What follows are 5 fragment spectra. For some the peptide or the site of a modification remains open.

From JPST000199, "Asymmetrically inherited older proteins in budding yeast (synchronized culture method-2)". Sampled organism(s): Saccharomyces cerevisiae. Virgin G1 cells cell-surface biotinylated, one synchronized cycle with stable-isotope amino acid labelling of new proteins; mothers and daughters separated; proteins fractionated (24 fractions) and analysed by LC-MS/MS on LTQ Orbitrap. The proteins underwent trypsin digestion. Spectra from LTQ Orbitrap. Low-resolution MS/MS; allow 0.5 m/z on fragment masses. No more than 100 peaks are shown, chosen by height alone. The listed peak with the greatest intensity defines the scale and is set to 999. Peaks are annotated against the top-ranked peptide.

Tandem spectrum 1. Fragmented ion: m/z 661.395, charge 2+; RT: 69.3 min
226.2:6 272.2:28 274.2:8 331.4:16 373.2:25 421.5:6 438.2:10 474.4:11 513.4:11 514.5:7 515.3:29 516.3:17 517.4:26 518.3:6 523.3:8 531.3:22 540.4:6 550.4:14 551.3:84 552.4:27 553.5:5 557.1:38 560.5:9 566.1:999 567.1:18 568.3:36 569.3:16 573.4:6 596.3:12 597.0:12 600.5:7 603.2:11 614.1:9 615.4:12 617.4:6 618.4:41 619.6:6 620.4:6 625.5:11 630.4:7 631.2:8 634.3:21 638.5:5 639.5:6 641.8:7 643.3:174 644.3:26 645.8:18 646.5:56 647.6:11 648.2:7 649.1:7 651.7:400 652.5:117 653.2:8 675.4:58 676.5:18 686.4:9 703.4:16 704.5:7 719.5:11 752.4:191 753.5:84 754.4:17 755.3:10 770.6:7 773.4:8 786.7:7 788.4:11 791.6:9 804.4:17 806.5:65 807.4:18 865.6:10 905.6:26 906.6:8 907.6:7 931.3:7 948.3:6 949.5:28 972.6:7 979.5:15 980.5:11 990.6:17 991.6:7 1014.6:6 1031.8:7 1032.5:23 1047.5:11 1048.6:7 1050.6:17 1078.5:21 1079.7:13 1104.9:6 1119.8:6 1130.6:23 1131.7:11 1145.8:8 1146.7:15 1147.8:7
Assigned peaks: -
Likeliest peptide: unidentified
Observed mass: 1320.775 Da

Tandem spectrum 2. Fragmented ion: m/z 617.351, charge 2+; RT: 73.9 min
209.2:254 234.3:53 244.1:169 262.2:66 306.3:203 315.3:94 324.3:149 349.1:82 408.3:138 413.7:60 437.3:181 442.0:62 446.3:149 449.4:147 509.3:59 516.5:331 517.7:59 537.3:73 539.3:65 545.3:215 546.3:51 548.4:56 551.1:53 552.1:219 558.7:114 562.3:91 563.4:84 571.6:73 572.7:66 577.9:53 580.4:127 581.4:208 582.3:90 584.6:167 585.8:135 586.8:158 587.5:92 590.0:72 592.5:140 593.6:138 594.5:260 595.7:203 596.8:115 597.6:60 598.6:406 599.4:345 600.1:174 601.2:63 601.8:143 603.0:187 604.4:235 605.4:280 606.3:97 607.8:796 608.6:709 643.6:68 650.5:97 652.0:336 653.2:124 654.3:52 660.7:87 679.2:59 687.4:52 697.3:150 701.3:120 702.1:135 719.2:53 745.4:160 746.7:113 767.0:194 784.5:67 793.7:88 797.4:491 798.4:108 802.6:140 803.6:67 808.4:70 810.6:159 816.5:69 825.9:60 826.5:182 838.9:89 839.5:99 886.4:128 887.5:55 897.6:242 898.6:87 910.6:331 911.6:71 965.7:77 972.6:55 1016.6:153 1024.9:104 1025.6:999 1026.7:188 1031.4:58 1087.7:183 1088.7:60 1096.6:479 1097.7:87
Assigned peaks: 408.3 -> y4, 537.3 -> y5, 650.5 -> y6, 797.4 -> y7, 910.6 -> y8, 1025.6 -> y9, 1096.6 -> y10, 209.2 -> b2, 324.3 -> b3, 437.3 -> b4, 697.3 -> b6, 826.5 -> b7, 897.6 -> b8, 306.3 -> b3-H2O, 808.4 -> b7-H2O, 798.4 -> y7 13C, 898.6 -> b8 13C, 911.6 -> y8 13C, 1026.7 -> y9 13C, 1097.7 -> y10 13C
Likeliest peptide: HADIFIEALAK(+6) (firm)
Bonds covered: 8 of 10; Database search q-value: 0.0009; Protein match: 4-aminobutyrate aminotransferase (UGA1, P17649); Position in protein: 456-466; Species: Saccharomyces cerevisiae; Observed mass: 1232.687 Da

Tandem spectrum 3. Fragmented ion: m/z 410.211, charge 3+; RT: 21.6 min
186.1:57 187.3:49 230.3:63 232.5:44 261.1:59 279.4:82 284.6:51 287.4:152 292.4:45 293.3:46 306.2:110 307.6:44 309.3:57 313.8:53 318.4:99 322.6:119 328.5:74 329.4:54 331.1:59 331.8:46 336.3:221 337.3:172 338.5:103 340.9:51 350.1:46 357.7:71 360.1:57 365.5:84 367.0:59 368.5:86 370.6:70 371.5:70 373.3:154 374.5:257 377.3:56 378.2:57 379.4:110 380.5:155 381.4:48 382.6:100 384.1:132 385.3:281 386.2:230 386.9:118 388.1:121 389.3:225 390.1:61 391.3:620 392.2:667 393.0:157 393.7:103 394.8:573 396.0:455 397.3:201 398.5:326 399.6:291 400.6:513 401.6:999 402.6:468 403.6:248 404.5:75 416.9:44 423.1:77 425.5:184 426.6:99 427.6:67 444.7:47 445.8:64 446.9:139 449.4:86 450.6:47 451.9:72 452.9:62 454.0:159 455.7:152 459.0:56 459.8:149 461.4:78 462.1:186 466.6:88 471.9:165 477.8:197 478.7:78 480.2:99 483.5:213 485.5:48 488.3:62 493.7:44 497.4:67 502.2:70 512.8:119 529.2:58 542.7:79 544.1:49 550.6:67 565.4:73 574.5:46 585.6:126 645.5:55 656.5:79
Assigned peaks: -
Likeliest peptide: no confident match
Observed mass: 1227.611 Da

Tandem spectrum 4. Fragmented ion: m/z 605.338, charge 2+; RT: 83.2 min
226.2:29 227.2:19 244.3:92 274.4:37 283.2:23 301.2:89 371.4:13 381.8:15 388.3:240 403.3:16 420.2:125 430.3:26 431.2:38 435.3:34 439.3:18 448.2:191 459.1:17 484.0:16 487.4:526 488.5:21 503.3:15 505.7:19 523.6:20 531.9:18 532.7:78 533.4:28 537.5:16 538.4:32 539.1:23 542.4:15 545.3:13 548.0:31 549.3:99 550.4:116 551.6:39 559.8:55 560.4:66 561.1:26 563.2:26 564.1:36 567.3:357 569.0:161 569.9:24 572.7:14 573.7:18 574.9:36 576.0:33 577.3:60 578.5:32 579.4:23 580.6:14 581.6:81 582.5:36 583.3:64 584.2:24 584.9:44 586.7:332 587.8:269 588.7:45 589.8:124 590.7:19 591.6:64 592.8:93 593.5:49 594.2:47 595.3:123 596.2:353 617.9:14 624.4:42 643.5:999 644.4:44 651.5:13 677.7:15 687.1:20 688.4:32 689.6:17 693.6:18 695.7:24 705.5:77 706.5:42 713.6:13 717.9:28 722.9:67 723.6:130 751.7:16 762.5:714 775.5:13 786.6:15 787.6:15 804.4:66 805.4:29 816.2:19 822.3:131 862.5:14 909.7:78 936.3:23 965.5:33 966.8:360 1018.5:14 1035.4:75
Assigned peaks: 592.8 -> y5, 762.5 -> y7, 909.7 -> y8, 966.8 -> y9, 244.3 -> b2, 301.2 -> b3, 448.2 -> b4, 226.2 -> b2-H2O, 283.2 -> b3-H2O, 430.3 -> b4-H2O, 431.2 -> b4-NH3, 420.2 -> a4, 596.2 -> precursor-H2O²⁺
Likeliest peptide: DQGFLGVVNVR(+6) (good)
Bonds covered: 4 of 10; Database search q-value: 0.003; Protein match: E3 ubiquitin-protein ligase RSP5 (RSP5, P39940); Position in protein: 80-90; Species: Saccharomyces cerevisiae; Observed mass: 1208.661 Da

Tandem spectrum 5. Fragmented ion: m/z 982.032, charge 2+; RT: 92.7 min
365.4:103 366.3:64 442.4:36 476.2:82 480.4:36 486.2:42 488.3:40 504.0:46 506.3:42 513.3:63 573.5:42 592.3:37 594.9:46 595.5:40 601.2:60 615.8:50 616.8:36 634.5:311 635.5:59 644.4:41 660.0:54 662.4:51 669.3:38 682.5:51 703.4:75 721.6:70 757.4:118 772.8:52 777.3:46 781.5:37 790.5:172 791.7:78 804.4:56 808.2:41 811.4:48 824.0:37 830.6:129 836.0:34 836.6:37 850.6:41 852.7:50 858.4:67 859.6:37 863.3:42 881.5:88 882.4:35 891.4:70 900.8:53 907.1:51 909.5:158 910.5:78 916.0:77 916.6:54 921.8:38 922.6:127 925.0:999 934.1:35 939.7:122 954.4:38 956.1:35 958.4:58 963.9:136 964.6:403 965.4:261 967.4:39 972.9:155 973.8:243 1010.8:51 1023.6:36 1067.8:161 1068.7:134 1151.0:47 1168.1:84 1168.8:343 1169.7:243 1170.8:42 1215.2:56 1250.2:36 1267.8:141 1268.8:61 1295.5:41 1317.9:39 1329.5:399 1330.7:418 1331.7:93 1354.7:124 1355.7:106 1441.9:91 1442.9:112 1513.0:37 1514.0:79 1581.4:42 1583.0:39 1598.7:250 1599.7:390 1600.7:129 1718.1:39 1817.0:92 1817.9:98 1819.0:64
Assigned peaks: 365.4 -> y3, 480.4 -> y4, 909.5 -> y8, 1067.8 -> y10, 1168.8 -> y11, 1267.8 -> y12, 1354.7 -> y13, 1441.9 -> y14, 721.6 -> y14²⁺, 757.4 -> y15²⁺, 830.6 -> y16²⁺, 1329.5 -> b13, 1598.7 -> b16, 504.0 -> b5-H2O, 777.3 -> b8-H2O, 634.5 -> y6 or y12²⁺, 972.9 -> precursor-H2O²⁺, 910.5 -> y8 13C, 1068.7 -> y10 13C, 1169.7 -> y11 13C, 1268.8 -> y12 13C, 1330.7 -> b13 13C, 1355.7 -> y13 13C
Likeliest peptide: DSTFASSVTGTLR(+6)PGDLVK(+6) (firm)
Bonds covered: 11 of 18; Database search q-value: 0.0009; Protein match: Probable metalloprotease ARX1 (ARX1, Q03862); Position in protein: 122-140; Species: Saccharomyces cerevisiae; Observed mass: 1962.049 Da